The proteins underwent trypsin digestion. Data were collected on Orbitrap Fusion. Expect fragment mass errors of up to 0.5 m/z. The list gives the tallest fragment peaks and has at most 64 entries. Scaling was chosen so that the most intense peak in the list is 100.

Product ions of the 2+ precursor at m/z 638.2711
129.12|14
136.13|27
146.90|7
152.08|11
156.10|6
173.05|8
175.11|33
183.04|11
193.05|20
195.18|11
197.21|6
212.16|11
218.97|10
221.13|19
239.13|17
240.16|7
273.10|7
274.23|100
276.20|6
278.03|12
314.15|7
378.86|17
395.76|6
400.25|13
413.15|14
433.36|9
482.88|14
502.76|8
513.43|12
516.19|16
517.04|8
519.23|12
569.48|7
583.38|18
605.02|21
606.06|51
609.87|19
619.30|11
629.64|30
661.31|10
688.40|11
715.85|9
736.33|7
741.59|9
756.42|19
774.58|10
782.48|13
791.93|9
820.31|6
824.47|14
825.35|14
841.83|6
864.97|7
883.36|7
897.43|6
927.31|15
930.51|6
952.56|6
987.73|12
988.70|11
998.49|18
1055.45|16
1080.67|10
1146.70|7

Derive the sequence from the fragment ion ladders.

The precursor sits at m/z 638.2711 with charge 2+, so the neutral mass is 1274.528 Da.

y series from the C-terminal end, starting value H2O + H+ (19.018):
y1 175.11: +156.09 = R
y2 274.23: +99.12 = V
y 619.30: +345.07 = a gap, not read here
y 756.42: +137.12 = H
y 927.31: +170.89 = possibly G + N
y 998.49: +71.18 = A
y 1055.45: +56.96 = G
End of the y ladder to MH+: 220.08 = possibly G + Y

With a proton (1.007) as the starting point, the b ladder from the N-terminus reads:
b2 221.13: +220.12 = possibly G + Y
b3 278.03: +56.90 = G

Together the steps give [220.12]GA[170.89]H[345.07]VR, with each open stretch written as its mass.

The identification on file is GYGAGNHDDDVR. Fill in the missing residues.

- GY: calculated 220.085, observed 220.12
- GN: calculated 171.064, observed 170.89
- DDD: calculated 345.081, observed 345.07
Whole peptide: calculated 1274.528 Da, measured 1274.528.

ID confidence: very high
Peaks accounted for:
m/z 136.13: Imm-Y
m/z 175.11: y1
m/z 193.05: a2
m/z 221.13: b2
m/z 274.23: y2
m/z 278.03: b3
m/z 378.86: y6 2+
m/z 609.87: y11 2+
m/z 619.30: y5
m/z 756.42: y6
m/z 927.31: y8
m/z 998.49: y9
m/z 1055.45: y10